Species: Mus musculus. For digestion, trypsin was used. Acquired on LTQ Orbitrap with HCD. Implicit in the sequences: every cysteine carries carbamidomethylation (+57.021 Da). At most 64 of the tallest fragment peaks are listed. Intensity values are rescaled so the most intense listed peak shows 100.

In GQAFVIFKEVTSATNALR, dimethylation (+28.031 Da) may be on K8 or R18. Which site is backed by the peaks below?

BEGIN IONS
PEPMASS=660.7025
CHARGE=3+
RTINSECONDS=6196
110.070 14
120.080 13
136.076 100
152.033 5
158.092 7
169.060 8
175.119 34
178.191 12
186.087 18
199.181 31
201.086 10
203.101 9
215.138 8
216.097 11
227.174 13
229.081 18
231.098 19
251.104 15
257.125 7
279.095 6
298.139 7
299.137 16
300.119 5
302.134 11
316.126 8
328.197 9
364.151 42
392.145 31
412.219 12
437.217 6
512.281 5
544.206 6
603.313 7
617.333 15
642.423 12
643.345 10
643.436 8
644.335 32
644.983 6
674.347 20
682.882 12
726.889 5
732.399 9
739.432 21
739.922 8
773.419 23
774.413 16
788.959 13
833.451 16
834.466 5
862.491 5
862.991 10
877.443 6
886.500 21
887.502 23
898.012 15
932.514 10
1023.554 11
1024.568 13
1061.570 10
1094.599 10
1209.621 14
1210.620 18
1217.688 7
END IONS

Site = K8; peptide = GQAFVIFK(me2)EVTSATNALR. Judged by y1 at 175.119, y8 at 833.451 and y10 at 1061.570, the fit is to K8 and not to R18.

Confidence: strong, 90%
What each peak is: {"F immonium": 120.080, "a2": 158.092, "b2-NH3": 169.060, "y1": 175.119, "b2": 186.087, "b3": 257.125, "y12²⁺": 682.882, "y7": 732.399, "y13²⁺": 739.432, "y14²⁺": 788.959, "y8": 833.451, "y15²⁺": 862.491, "y15²⁺ isotope": 862.991, "y16²⁺": 898.012, "y9": 932.514, "y10": 1061.570, "y11": 1217.688}